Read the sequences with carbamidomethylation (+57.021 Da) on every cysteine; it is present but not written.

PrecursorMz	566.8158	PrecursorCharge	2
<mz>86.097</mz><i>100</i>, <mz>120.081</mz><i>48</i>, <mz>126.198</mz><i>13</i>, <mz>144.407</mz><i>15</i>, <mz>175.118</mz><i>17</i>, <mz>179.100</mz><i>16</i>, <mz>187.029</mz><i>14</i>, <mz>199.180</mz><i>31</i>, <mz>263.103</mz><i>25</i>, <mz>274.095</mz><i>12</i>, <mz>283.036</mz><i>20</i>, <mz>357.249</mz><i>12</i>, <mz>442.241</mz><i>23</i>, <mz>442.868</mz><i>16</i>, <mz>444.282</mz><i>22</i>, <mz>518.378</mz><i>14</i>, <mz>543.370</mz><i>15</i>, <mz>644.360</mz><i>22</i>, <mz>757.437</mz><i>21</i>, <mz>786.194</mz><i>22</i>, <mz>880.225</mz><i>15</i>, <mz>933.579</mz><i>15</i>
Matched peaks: 86.097 is immonium L/I; 120.081 is immonium F; 263.103 is b2; 357.249 is y3; 444.282 is y4; 644.360 is y6; 757.437 is y7
Rank 1: FDILAESPIK - near certain
PTMs: none
Theoretical neutral mass: 1131.6176 Da
Matched intensity: 49%
Bond coverage: 5 of 9
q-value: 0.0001
Protein: Vitellogenin domain-containing protein (pum2, A0A671WBH0)
Protein positions: 1320-1329
Observed mass: 1131.617 Da
Residues the ladder does not order: F1-D2, A5-E6, P8-K10

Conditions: Species sampled: Sparus aurata. Sample details: material: liver; trial: overcrowding; time: 54 days. Enzymatic digestion was performed using trypsin. The instrument in this experiment was Q Exactive.